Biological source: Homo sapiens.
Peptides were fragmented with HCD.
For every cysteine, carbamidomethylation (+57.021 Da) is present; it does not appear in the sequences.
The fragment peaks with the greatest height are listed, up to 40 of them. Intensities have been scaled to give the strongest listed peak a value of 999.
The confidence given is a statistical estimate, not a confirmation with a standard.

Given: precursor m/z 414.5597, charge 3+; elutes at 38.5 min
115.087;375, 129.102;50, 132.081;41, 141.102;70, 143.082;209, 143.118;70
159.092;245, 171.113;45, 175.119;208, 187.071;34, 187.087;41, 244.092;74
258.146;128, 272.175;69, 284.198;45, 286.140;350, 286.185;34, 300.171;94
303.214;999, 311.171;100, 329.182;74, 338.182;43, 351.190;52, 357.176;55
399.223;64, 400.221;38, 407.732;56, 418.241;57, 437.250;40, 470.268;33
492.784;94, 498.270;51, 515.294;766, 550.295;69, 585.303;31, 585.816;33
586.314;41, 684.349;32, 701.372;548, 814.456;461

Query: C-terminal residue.
R, that is, arginine.

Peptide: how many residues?
A total of 11 residues.

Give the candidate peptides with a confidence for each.
AADGILWPDKR [firm, 99%]

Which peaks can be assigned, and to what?
ion	m/z
a2	115.09
b2	143.08
int GI-CO	143.12
Imm-W	159.09
int GI	171.11
y1	175.12
int AD	187.07
int ADG	244.09
int LW-CO	272.18
int GIL	284.20
int DGI	286.14
y2-NH3	286.19
int LW	300.17
y2	303.21
y5++	351.19
int ADGI	357.18
y6-NH3++	399.22
y6++	407.73
y3	418.24
y8++	492.78
y4-NH3	498.27
y4	515.29
y9++	550.30
y10++	585.82
y10++ M+1	586.31
y5-NH3	684.35
y5	701.37
y6	814.46